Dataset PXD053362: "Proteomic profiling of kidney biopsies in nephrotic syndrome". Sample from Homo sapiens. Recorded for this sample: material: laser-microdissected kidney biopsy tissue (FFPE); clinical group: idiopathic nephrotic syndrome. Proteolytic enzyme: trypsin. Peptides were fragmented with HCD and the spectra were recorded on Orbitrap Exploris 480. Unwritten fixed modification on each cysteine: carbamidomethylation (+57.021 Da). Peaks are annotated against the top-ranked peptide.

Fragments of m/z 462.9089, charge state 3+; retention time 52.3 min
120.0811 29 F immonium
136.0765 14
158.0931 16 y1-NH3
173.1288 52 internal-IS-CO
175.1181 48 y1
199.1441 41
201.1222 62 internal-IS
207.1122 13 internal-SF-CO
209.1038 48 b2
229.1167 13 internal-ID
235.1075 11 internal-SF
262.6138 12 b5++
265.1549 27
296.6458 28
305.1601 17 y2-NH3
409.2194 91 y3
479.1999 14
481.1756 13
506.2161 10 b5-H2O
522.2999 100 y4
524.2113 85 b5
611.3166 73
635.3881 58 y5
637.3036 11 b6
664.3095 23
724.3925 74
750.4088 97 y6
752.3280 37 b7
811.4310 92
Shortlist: {"AHSNNIDIISFR": "almost certain, 99%"}
Formula: C60H95N19O19 | Backbone bonds with an ion: 7 of 11 | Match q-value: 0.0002 | Protein match: Alanine--glyoxylate aminotransferase 2, mitochondrial (AGXT2, Q9BYV1) | Location: 183-194 | Neutral mass: 1385.705 Da